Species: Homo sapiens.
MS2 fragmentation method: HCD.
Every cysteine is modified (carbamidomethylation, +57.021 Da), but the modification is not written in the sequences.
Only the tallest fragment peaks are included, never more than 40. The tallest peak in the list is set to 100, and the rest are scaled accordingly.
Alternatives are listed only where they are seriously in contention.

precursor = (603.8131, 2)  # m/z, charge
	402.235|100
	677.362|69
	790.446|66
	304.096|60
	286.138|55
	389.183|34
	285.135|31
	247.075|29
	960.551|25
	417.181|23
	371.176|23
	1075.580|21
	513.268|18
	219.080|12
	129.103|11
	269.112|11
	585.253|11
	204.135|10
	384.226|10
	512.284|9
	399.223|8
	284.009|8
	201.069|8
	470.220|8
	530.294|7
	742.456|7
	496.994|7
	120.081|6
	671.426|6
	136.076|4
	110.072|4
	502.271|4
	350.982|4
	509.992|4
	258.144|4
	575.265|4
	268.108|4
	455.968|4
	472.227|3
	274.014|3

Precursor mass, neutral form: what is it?
The value is 1205.612 Da, the product of (m/z − 1.00728) and 2.

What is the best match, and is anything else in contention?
{"MDGLIFQPTGK": "near certain, 99%"}

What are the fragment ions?
y2 (204.135); y4 (402.235); y5 (530.294); y6 (677.362); y7 (790.446); y9 (960.551); y10 (1075.580); b2 (247.075); b3 (304.096); b4 (417.181); y1-H2O (129.103); y4-H2O (384.226); y5-H2O (512.284); y5-NH3 (513.268); a2 (219.080); a4 (389.183); int(DGL) (286.138); int(DGLI) (399.223); immonium F (120.081)